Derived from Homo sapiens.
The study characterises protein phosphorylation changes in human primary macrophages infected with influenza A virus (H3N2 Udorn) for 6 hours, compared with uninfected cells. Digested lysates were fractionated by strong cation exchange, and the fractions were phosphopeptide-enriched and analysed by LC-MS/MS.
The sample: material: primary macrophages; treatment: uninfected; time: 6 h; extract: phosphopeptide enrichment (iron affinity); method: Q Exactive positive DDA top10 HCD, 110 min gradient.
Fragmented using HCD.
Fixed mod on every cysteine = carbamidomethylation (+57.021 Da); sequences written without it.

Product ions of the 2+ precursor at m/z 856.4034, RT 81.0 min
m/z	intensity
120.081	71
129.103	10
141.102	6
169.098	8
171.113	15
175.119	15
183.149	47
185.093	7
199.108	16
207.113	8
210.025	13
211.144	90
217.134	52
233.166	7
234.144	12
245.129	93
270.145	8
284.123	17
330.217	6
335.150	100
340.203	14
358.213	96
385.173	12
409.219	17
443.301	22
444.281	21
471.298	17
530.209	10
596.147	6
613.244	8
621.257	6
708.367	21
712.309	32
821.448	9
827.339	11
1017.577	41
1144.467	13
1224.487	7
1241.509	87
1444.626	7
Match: LPFLPSTEDVYDCR
P(correct): 99%
Mods: only the fixed ones
Backbone bonds with an ion: 9 of 13
Source protein: HLA class II histocompatibility antigen, DR alpha chain (HLA-DRA, P01903)
Protein positions: 176-189
Precursor neutral mass: 1710.792 Da
Identified fragments:
120.081	71	Imm-F
129.103	10	unassigned
141.102	6	unassigned
169.098	8	unassigned
171.113	15	unassigned
175.119	15	y1
183.149	47	a2
185.093	7	internal PS
199.108	16	unassigned
207.113	8	unassigned
210.025	13	unassigned
211.144	90	b2
217.134	52	internal PF-CO
233.166	7	unassigned
234.144	12	unassigned
245.129	93	internal PF
270.145	8	unassigned
284.123	17	unassigned
330.217	6	a3
335.150	100	y2
340.203	14	b3-H2O
358.213	96	b3
385.173	12	unassigned
409.219	17	unassigned
443.301	22	a4
444.281	21	unassigned
471.298	17	b4
530.209	10	internal PSTED
596.147	6	unassigned
613.244	8	y4
621.257	6	y10++
708.367	21	unassigned
712.309	32	y5
821.448	9	unassigned
827.339	11	y6
1017.577	41	unassigned
1144.467	13	y9
1224.487	7	y10-NH3
1241.509	87	y10
1444.626	7	unassigned